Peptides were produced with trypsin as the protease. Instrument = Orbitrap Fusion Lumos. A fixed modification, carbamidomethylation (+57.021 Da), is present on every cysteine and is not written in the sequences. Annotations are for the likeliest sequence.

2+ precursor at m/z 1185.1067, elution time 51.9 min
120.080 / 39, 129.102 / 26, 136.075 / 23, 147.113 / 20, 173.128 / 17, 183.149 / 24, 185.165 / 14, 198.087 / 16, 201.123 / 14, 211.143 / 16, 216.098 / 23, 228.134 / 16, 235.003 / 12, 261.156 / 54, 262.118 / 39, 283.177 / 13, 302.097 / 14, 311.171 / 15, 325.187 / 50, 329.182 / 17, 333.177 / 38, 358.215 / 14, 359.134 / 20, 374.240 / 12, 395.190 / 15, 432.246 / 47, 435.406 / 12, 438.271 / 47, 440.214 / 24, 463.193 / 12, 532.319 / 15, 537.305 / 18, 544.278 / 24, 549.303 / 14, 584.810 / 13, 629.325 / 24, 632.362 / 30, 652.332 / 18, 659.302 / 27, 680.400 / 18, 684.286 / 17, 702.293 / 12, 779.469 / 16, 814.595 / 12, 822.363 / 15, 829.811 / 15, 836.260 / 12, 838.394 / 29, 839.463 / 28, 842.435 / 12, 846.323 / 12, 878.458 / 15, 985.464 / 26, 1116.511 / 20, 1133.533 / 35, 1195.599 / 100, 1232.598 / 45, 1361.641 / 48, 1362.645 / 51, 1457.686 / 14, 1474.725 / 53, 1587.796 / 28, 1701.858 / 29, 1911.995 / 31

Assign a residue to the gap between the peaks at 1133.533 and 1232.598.
The residue mass of valine (V) is 99.068, which matches the gap of 99.065.

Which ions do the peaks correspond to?
y1-H2O at 129.102 | y1 at 147.113 | b3-H2O at 198.087 | b3 at 216.098 | b4-H2O at 311.171 | internal-PIN at 325.187 | b4 at 329.182 | y3 at 333.177 | y4 at 432.246 | internal-PINL at 438.271 | b5-H2O at 440.214 | y6 at 632.362 | internal-PINLLE at 680.400 | b9-NH3 at 878.458 | y10-NH3 at 1116.511 | y10 at 1133.533 | y11 at 1232.598 | y12 at 1361.641 | y12 M+1 at 1362.645 | y13 at 1474.725 | y15 at 1701.858 | y17 at 1911.995

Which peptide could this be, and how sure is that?
GASLEPINLLEVQEEDTVVGEK
P(correct): 99%
Runners-up: nothing close

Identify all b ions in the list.
b3 and b4.

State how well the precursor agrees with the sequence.
m/z (calc) = 1185.1078; error = -0.9 ppm.

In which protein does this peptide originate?
Bacteriocin (CTM50_02835, A0A2D3N9G3), residues 136 to 157; the same sequence is also encoded elsewhere (other genes: 12).